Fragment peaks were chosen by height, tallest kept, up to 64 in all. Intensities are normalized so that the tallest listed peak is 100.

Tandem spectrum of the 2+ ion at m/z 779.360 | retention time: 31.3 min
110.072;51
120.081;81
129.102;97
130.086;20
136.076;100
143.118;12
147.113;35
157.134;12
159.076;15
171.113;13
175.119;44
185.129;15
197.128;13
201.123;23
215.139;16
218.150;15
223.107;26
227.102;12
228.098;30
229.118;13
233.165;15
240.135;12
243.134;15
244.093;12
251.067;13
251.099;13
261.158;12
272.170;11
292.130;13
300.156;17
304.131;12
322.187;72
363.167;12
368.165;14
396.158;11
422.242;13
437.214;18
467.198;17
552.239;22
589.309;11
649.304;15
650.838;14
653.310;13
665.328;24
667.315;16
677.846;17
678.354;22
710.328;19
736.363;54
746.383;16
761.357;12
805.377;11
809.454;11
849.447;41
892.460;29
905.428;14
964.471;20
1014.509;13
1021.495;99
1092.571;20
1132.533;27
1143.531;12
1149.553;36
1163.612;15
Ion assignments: 175.119 y1, 322.187 y2, 437.214 y3, 552.239 y4, 665.328 y5, 736.363 y6, 849.447 y7, 964.471 y8, 1021.495 y9, 1149.553 y10, 159.076 b2, 1132.533 y10-17, 228.098 b3-18, 157.134 internal IA-28, 185.129 internal IA, 201.123 internal DI-28, 229.118 internal DI, 292.130 internal YQ, 300.156 internal DIA, 120.081 imm F, 136.076 imm Y
Sequences that fit:
1. GTSYQGDIAIDDFR, almost certain
Mods: none | Intensity explained: 50% | Cleavages seen: 11 of 13 | Measured neutral mass: 1556.705 Da

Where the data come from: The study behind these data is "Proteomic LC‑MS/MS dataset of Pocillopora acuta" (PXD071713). The sample analysed here came from Pocillopora acuta. Conditions of this sample: material: whole larvae (pool of 10); time: planula larva. Cleaved with trypsin. MS instrument: Q Exactive HF | fragmentation: HCD.